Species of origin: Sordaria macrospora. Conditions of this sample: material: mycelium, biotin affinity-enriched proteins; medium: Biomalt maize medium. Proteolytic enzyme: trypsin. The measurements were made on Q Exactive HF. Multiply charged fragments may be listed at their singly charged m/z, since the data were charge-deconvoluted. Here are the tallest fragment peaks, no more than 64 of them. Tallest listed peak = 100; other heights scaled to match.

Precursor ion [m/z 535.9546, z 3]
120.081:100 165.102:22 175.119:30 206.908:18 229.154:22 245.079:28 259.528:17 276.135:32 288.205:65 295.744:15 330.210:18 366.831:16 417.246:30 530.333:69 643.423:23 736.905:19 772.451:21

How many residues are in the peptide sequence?
14 residues long.

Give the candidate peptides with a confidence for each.
  FQASTAIDELIELR | secure, 99%

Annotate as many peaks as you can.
[(120.08, "immonium F"), (175.12, "y1"), (245.08, "internal DE"), (276.14, "b2"), (288.21, "y2"), (417.25, "y3"), (530.33, "y4"), (643.42, "y5"), (772.45, "y6")]

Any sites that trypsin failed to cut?
Count: 0.

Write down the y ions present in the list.
y1, y2, y3, y4, y5 and y6.

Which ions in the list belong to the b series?
b2.

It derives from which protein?
Uncharacterized protein (SMACR_03071, A0A8S8ZSQ3), residues 449 to 462.